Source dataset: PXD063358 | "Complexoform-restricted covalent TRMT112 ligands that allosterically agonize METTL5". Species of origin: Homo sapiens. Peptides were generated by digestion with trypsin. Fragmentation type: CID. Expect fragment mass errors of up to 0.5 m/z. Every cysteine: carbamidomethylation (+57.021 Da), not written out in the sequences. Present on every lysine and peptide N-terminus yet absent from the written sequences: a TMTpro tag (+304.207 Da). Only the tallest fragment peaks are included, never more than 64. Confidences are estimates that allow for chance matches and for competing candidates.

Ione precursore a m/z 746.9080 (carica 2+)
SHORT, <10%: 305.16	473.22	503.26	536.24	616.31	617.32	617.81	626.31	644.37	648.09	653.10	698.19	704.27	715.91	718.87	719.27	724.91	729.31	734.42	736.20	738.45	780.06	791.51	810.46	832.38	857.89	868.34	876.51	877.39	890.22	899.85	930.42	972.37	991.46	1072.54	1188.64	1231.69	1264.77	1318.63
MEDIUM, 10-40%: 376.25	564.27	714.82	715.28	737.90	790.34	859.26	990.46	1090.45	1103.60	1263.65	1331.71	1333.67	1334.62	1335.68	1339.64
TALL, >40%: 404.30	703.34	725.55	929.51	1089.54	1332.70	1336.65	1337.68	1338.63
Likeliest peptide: VCPESLLQSR
Match confidence: secure
PTMs: only the fixed ones
Formula: C57[13C]7H110N16[15N]2O20S
Explained intensity: 41%
Bonds covered: 9 of 9
From protein: Inositol 1,4,5-triphosphate receptor associated 2 (IRAG2, Q12912)
Position in protein: 71-80
Species: Homo sapiens
Residues whose order the peaks leave open: none
Assignments: {"y9": 1089.54, "y8": 929.51, "b1": 404.30, "y6": 703.34, "b2": 564.27, "parent-H2O²⁺": 737.90, "a1": 376.25, "b4": 790.34, "y9+i": 1090.45, "b7": 1103.60, "b6": 990.46, "y8+i": 930.42, "b5": 877.39, "y6+i": 704.27, "b9": 1318.63, "y7": 832.38, "b4+i": 791.51, "y5": 616.31, "y9-NH3": 1072.54, "y4": 503.26, "b8": 1231.69, "b6+i": 991.46}